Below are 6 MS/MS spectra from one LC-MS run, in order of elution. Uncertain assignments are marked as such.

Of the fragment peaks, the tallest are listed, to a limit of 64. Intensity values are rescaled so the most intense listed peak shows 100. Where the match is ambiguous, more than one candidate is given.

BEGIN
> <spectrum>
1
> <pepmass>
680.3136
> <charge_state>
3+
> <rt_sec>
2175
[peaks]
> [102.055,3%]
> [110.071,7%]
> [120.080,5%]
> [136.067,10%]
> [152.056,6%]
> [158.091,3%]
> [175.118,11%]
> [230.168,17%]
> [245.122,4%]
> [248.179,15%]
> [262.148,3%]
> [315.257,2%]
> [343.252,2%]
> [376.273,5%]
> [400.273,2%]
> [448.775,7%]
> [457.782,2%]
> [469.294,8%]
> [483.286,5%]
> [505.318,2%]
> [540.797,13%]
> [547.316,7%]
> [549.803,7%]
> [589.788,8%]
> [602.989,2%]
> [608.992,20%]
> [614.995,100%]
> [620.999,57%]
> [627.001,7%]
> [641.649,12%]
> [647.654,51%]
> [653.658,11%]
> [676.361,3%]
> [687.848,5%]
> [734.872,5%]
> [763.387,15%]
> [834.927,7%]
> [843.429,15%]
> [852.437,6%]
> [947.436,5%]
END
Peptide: (tmt)-LGS(ph)LSARS(ph)DSEATISR
Confidence: high
Alternative assignments: (tmt)-LGS(ph)LS(ph)ARSDSEATISR [very low]
Positional isomers that this scan does not fully resolve.
Matched peaks, assuming the first: {"Imm-E": 102.055, "y1-NH3": 158.091, "y1": 175.118, "intact tag": 230.168, "y2-NH3": 245.122, "y2": 262.148, "a1": 315.257, "b1": 343.252, "b2": 400.273, "b7-H3PO4^2+": 448.775, "b3-H3PO4": 469.294, "y5": 547.316, "b9-H3PO4^2+": 589.788, "precursor-H3PO4^3+": 647.654, "y6": 676.361, "y13-H3PO4^2+": 687.848, "y7": 763.387, "y9-H3PO4": 947.436}

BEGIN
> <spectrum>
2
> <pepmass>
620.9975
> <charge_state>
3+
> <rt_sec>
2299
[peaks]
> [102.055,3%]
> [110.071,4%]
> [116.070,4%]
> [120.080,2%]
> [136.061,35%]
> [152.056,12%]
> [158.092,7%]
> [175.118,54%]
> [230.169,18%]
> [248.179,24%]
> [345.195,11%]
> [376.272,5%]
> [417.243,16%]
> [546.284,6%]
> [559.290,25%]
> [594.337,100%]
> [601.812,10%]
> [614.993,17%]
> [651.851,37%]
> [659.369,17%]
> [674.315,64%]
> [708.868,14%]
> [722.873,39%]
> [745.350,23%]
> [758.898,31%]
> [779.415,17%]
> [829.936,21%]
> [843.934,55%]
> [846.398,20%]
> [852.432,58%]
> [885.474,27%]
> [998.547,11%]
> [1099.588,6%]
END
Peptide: (tmt)-DVDDATLSRLELER
Confidence: very high
Alternative assignments: -
Matched peaks: {"Imm-E": 102.055, "y1-NH3": 158.092, "y1": 175.118, "intact tag": 230.169, "b1": 345.195, "y3": 417.243, "y4": 546.284, "b3": 559.290, "y10^2+": 594.337, "b9^2+": 601.812, "precursor-H2O^3+": 614.993, "y11^2+": 651.851, "y5": 659.369, "b4": 674.315, "b11^2+": 722.873, "b5": 745.350, "y13^2+": 758.898, "b12^2+": 779.415, "b13^2+": 843.934, "b6": 846.398, "y7-NH3": 885.474}

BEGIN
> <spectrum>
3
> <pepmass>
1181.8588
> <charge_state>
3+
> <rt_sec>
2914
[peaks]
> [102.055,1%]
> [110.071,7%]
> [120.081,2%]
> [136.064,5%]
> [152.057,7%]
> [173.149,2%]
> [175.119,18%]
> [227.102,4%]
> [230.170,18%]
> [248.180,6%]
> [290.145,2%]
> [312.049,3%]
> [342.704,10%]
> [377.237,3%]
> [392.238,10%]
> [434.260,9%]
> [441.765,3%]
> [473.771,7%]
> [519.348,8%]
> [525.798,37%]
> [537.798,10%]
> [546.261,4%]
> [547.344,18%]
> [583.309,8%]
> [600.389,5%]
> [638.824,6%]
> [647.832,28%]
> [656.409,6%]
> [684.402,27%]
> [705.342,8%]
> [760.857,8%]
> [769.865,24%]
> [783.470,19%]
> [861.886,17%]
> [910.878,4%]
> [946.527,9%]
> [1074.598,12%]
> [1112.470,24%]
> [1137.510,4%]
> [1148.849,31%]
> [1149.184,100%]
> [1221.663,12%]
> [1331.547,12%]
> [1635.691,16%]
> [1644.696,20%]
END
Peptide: [+229.1629]-FGIHVYQFPEC[+58.0055]DS[+79.9663]DEDEDFK[+229.1629]QQDR
Confidence: high
Alternative assignments: -
Matched peaks: {"Imm-E": 102.055, "Imm-H": 110.071, "Imm-F": 120.081, "y1": 175.119, "internal-PE": 227.102, "intact tag": 230.170, "y2": 290.145, "b4^2+": 342.704, "b1": 377.237, "b5^2+": 392.238, "b2": 434.260, "b6^2+": 473.771, "a3": 519.348, "y6^2+": 525.798, "b7^2+": 537.798, "y4": 546.261, "b3": 547.344, "y7^2+": 583.309, "y8-H2O^2+": 638.824, "y8^2+": 647.832, "a4": 656.409, "b4": 684.402, "y9^2+": 705.342, "y10-H2O^2+": 760.857, "y10^2+": 769.865, "b5": 783.470, "y12-H3PO4^2+": 861.886, "y12^2+": 910.878, "b6": 946.527, "b7": 1074.598, "precursor-H3PO4^3+": 1149.184, "b8": 1221.663}

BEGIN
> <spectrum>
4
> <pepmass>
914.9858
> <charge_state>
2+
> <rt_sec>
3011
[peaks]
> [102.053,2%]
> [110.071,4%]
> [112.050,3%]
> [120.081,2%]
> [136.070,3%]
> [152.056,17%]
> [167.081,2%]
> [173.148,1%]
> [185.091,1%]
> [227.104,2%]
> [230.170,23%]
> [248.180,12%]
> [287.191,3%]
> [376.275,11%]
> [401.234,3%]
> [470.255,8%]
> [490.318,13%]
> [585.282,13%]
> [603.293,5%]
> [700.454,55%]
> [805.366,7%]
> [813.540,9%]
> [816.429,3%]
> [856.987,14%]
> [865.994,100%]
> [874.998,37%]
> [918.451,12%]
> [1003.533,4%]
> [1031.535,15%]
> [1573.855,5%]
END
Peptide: (tmt)-GNS(ph)DGYIIPINK(tmt)
Confidence: very high
Alternative assignments: -
Matched peaks: {"intact tag": 230.170, "b1": 287.191, "y1": 376.275, "b2": 401.234, "b3-H3PO4": 470.255, "y2": 490.318, "b4-H3PO4": 585.282, "y4": 700.454, "b6-H3PO4": 805.366, "y5": 813.540, "precursor-H3PO4^2+": 865.994, "b7-H3PO4": 918.451, "b8-H3PO4": 1031.535}

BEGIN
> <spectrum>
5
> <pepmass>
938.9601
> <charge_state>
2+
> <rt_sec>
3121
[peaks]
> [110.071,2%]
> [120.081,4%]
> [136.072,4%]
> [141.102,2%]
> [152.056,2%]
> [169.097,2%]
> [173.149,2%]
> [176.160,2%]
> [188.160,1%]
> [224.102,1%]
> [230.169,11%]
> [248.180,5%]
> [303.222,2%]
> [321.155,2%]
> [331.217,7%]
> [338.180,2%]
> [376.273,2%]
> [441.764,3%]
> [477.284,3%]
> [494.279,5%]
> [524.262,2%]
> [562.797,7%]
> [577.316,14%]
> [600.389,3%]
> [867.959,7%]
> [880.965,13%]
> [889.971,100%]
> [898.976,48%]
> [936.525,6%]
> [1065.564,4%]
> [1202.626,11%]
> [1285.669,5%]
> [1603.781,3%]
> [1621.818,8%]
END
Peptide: (tmt)-TYT(ph)HEVVTLWYR
Confidence: very high
Alternative assignments: -
Matched peaks: {"Imm-H": 110.071, "intact tag": 230.169, "a1": 303.222, "y2-NH3": 321.155, "b1": 331.217, "y2": 338.180, "b2": 494.279, "y3": 524.262, "b3-H3PO4": 577.316, "precursor-H3PO4^2+": 889.971, "y7": 936.525, "y8": 1065.564, "y9": 1202.626, "y10-H3PO4": 1285.669}

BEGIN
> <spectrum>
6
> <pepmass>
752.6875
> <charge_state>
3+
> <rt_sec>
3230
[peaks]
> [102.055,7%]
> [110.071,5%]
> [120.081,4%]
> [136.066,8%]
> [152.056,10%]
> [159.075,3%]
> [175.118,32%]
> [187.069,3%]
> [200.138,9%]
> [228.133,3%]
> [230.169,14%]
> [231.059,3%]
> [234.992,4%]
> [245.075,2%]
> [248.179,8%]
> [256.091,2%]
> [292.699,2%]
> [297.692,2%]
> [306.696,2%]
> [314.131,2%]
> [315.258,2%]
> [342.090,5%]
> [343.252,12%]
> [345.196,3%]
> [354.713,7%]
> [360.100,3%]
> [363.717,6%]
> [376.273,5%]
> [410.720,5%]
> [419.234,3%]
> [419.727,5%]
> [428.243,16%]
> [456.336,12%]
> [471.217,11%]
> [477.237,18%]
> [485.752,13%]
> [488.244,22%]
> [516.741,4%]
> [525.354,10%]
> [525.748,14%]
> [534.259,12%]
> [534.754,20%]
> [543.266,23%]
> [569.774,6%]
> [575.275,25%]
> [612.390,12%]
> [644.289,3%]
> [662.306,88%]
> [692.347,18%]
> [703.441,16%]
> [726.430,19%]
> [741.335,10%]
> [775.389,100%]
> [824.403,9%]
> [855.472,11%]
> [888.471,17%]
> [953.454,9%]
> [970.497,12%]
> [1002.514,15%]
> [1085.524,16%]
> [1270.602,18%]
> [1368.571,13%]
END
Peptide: (tmt)-LLS(ph)SNEDDANILSSPTDR
Confidence: moderate
Alternative assignments: (tmt)-LLSS(ph)NEDDANILSSPTDR [very low]
Positional isomers that this scan does not fully resolve.
Matched peaks, assuming the first: {"Imm-E": 102.055, "internal-DA-CO": 159.075, "y1": 175.118, "internal-DA": 187.069, "internal-NI-CO": 200.138, "internal-NI": 228.133, "intact tag": 230.169, "internal-DD": 231.059, "internal-ED": 245.075, "internal-PTD": 314.131, "a1": 315.258, "internal-EDD-H2O": 342.090, "b1": 343.252, "internal-EDD": 360.100, "b2": 456.336, "y4-NH3": 471.217, "y4": 488.244, "b3-H3PO4": 525.354, "y5": 575.275, "b4-H3PO4": 612.390, "y6": 662.306, "b4-H2O": 692.347, "b5-H3PO4": 726.430, "y7": 775.389, "b5": 824.403, "b6-H3PO4": 855.472, "y8": 888.471, "b6": 953.454, "b7-H3PO4": 970.497, "y9": 1002.514, "b8-H3PO4": 1085.524, "b10-H3PO4": 1270.602, "b10": 1368.571}

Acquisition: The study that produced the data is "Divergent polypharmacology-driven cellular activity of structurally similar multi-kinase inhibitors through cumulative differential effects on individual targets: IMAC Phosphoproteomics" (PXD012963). The sample was obtained from Homo sapiens. The study compares two structurally related multi-kinase inhibitors, foretinib and cabozantinib, in lung cancer cells to explain their different anticancer activity. This dataset holds IMAC phosphoproteomics of H1155 cells treated with either drug or DMSO in duplicate, with all six samples combined in one TMT 6-plex pool and split into fractions. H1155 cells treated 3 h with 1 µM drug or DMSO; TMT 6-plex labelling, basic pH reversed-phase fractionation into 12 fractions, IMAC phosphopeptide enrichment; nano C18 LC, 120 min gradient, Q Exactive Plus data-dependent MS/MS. Conditions of this sample: strain: NCI-H1155; material: cells; health: lung cancer cell line; dose: 1 µM; time: 3 h; extract: IMAC phosphopeptide enrichment; tmt channels: DMSO vehicle, foretinib, cabozantinib (duplicates each). Enzyme used for proteolysis: trypsin.